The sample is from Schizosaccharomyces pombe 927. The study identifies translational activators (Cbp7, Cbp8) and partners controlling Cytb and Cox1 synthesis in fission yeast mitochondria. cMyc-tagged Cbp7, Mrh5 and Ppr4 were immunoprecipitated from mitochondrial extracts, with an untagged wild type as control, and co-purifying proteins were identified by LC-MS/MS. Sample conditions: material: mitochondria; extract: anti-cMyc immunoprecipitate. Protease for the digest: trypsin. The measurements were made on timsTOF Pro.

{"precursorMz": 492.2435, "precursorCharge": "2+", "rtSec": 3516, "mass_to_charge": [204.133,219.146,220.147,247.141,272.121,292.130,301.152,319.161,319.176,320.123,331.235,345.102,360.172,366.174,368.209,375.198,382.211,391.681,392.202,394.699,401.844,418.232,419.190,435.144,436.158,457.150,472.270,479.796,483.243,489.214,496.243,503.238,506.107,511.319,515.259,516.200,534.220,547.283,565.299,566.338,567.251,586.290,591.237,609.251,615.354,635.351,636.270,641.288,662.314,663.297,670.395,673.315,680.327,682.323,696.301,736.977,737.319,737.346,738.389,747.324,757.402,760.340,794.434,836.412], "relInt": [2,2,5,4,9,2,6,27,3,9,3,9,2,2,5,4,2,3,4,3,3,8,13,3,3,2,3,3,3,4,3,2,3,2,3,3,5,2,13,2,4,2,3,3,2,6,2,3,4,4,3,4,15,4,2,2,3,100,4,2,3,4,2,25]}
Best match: FVGDFVDGK, probability 0.99
Modified residues: none
Mass error: -3.6 ppm
Share of listed intensity explained: 61%
Cleavages seen: 7 of 8
Order not fixed by the main ion series: G8-K9
Fragment ions:
- 737.35: y7+
- 319.16: y3+
- 836.41: y8+
- 680.33: y6+
- 419.19: b4+
- 565.30: y5+
- 320.12: GDF internal
- 418.23: y4+
- 301.15: y3-H2O+
- 662.31: y6-H2O+
- 663.30: y6-NH3+
- 247.14: b2+
- 483.24: p-H2O++
- 204.13: y2+
- 547.28: y5-H2O+
- 360.17: y7-H2O++
- 219.15: a2+